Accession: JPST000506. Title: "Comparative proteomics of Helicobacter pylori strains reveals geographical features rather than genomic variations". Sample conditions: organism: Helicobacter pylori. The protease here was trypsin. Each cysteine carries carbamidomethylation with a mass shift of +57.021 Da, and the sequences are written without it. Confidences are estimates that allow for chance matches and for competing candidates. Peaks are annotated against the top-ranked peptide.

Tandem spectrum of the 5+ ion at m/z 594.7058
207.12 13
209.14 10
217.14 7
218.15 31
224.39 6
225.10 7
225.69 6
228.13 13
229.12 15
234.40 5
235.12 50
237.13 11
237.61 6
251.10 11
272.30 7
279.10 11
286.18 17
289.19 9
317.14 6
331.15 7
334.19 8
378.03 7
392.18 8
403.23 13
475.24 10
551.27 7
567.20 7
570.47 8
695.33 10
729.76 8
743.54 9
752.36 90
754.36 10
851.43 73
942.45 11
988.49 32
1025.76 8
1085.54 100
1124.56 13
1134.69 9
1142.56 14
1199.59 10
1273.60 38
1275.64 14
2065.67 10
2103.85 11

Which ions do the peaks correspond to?
mz,ion
218.15,y2 +AK
289.19,y3 +A
403.23,y4 +N
695.33,y6 +YE
752.36,y7 +G
851.43,y8 +V
988.49,y9 +H
1085.54,y10 +P
1199.59,y11 +N
229.12,b2 +ID
392.18,b3 +Y
942.45,b7
1142.56,b9 +SL
1273.60,b10 +M
1124.56,b9-18
1275.64,b22-17(2+)
207.12,internal PH-28
209.14,internal HV-28
225.10,internal HS
228.13,internal LN
235.12,internal PH
237.13,internal HV
251.10,internal DY-28
279.10,internal DY
286.18,internal TAL
334.19,internal PHV
475.24,internal LHHS
551.27,internal YLHH

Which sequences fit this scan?
IDYYLHHSLMLVTALNPHVGYENAAK - 0.99

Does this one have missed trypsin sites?
No missed cleavages.

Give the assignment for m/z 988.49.
It is y9 at m/z 988.49: the last 9 residues (HVGYENAAK), charge 1+.

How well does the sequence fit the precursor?
m/z (calc) = 594.7054; error = +0.7 ppm.